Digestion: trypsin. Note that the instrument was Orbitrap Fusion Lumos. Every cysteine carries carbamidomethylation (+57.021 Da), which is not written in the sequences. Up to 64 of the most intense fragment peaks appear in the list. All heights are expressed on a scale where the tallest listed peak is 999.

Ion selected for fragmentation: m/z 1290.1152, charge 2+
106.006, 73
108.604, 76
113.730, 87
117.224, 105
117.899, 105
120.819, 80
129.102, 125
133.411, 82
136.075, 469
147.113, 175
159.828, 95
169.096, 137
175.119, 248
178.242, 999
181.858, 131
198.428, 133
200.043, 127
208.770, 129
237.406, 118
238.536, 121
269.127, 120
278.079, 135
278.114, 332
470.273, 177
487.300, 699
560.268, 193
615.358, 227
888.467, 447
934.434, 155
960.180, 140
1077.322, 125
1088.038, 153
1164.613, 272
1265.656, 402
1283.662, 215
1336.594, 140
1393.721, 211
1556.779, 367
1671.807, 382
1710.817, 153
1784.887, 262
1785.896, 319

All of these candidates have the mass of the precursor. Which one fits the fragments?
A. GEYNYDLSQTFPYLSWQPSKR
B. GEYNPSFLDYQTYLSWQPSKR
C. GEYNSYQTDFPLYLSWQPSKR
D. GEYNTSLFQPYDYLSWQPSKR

Which one? B, GEYNPSFLDYQTYLSWQPSKR.

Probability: 99%
Peaks accounted for:
y4+	487.300
imm. Y	136.075
y7+	888.467
y10+	1265.656
y13+	1671.807
y12+	1556.779
int YN	278.114
y14+ isotope	1785.896
y9+	1164.613
y14+	1784.887
y1+	175.119
y5+	615.358
y11+	1393.721
int PSFLD	560.268
y4-NH3+	470.273